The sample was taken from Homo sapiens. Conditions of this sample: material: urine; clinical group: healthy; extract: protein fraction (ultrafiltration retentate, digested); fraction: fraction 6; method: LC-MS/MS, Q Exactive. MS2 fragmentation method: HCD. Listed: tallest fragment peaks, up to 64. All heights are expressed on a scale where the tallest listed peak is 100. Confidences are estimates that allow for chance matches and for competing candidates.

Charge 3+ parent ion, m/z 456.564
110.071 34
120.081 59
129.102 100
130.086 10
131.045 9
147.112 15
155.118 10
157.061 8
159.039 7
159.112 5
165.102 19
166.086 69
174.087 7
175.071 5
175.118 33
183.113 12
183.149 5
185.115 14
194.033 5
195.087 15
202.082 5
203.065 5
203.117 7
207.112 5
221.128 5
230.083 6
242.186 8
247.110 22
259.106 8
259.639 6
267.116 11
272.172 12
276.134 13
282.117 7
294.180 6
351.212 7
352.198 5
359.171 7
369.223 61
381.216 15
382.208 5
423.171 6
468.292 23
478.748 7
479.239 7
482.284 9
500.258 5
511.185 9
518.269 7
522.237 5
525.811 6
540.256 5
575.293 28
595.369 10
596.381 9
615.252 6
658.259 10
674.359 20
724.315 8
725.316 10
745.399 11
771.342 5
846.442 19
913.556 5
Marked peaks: 147.112 (y1 +K), 294.180 (y2 +F), 381.216 (y3 +S), 518.269 (y4 +H), 259.639 (y4++), 575.293 (y5 +G), 674.359 (y6 +V), 745.399 (y7 +A), 846.442 (y8 +T), 247.110 (b2 +VM[+15.9949]), 522.237 (b4 +FQ), 129.102 (y1-H2O), 130.086 (y1-NH3), 500.258 (y4-H2O), 478.748 (y9-H2O++), 479.239 (y9-NH3++), 183.113 (b2-CH4SO), 282.117 (int. GHS), 423.171 (int. M[+15.9949]FQ), 110.071 (Imm-H), 120.081 (Imm-F)
Potential peptides:
* VM[+15.9949]FQTAVGHSFK, almost certain
Modified residues: oxidation on M2 | From protein: Lysosome-associated membrane glycoprotein 3 (LAMP3, Q9UQV4) | Order not shown by the fragments: V1-M2, F3-Q4